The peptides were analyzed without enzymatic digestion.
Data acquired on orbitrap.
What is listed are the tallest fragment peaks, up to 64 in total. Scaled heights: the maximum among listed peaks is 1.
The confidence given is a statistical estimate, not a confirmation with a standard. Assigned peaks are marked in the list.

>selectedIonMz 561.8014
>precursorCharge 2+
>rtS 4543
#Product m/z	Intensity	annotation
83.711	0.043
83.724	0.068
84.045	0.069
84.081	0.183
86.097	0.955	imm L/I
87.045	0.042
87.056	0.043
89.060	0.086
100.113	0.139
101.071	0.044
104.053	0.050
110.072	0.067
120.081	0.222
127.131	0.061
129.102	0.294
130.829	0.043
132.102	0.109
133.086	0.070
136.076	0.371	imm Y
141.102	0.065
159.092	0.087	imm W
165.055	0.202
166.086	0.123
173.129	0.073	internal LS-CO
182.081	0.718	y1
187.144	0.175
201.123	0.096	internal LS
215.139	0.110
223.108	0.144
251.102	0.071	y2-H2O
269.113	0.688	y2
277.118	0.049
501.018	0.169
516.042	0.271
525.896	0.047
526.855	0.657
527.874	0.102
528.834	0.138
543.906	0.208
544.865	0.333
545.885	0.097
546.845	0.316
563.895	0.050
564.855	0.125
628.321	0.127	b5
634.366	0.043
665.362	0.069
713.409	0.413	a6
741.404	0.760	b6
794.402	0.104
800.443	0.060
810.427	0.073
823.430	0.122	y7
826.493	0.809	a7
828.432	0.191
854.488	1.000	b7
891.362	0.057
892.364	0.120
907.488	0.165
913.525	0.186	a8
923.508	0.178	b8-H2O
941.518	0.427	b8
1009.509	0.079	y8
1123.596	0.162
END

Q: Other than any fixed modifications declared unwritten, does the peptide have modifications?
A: Modifications to report: none.

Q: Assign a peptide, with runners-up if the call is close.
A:
1. LWRDGLLSY (prob. 99%)